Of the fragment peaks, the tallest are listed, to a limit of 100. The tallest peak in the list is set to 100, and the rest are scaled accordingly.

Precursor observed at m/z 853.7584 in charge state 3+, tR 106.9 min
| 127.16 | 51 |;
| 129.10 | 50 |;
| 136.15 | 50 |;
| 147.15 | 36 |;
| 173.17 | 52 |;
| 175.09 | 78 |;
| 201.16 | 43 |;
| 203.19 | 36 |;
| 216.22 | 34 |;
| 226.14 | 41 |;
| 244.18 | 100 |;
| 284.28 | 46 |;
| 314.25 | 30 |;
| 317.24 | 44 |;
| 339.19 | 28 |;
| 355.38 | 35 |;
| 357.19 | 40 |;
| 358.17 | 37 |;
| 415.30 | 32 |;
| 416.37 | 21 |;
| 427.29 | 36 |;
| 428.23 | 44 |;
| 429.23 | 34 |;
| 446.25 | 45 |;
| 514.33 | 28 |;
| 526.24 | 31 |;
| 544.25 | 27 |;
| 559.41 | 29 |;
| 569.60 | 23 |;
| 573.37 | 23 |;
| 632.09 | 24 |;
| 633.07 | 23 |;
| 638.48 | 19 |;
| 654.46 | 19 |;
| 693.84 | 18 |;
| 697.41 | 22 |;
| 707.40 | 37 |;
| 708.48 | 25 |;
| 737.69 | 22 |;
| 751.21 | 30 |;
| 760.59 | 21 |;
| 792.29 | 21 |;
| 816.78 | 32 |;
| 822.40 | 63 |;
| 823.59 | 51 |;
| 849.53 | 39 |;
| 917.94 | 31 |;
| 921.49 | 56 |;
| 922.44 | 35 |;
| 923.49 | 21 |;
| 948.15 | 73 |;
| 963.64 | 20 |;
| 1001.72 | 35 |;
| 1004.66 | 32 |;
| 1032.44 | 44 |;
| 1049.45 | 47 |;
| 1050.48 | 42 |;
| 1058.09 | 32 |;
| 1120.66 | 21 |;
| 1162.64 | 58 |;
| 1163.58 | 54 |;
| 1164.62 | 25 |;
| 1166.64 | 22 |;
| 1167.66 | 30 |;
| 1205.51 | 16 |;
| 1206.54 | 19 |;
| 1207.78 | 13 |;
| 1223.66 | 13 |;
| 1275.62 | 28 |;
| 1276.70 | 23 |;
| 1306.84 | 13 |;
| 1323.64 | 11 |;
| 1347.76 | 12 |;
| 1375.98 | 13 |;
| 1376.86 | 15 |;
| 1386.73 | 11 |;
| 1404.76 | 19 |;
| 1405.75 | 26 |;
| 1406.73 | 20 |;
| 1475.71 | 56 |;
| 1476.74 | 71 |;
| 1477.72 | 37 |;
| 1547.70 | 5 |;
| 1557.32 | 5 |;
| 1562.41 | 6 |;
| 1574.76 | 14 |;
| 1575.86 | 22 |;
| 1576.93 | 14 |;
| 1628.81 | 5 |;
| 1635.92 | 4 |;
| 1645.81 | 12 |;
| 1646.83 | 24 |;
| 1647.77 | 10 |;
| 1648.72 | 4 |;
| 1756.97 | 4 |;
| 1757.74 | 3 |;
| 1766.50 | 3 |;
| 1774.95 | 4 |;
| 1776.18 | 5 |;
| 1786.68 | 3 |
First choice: AMNELGGLQAVAELLQVDYEMHK
ID confidence: very strong, 99%
Competing matches: none
Modifications: none
Calculated monoisotopic mass: 2558.2509 Da
Mass error: +1.0 ppm
Explained intensity: 36%
Bond coverage: 18 of 22
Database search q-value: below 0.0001
Protein: Adenomatous polyposis coli protein 2 (Apc2, Q9Z1K7)
Residues: 423-445
Measured neutral mass: 2558.253 Da
Order taken from the database: A1-M2, G6-Q9
Peak annotations: 147.15: y1; 284.28: y2; 415.30: y3; 544.25: y4; 707.40: y5; 822.40: y6; 921.49: y7; 1049.45: y8; 1162.64: y9; 1275.62: y10; 638.48: y10²⁺; 1404.76: y11; 1475.71: y12; 1574.76: y13; 1645.81: y14; 203.19: b2; 317.24: b3; 446.25: b4; 559.41: b5; 129.10: y1-H2O; 1386.73: y11-H2O; 1628.81: y14-NH3; 1756.97: y15-NH3; 963.64: y17-H2O²⁺; 428.23: b4-H2O; 569.60: b12-H2O²⁺; 175.09: a2; 136.15: immonium Y; 922.44: y7 M+1; 1276.70: y10 M+1

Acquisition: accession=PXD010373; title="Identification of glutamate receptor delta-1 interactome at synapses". Taxonomy: Mus musculus. Recorded for this sample: strain: Swiss; material: brain synaptic membrane fraction; time: postnatal day 15; extract: immunoprecipitation, on-bead tryptic digest. The proteins had been digested by trypsin. Spectra were recorded on Orbitrap Fusion Lumos using HCD fragmentation. Fragment tolerance: 0.5 m/z.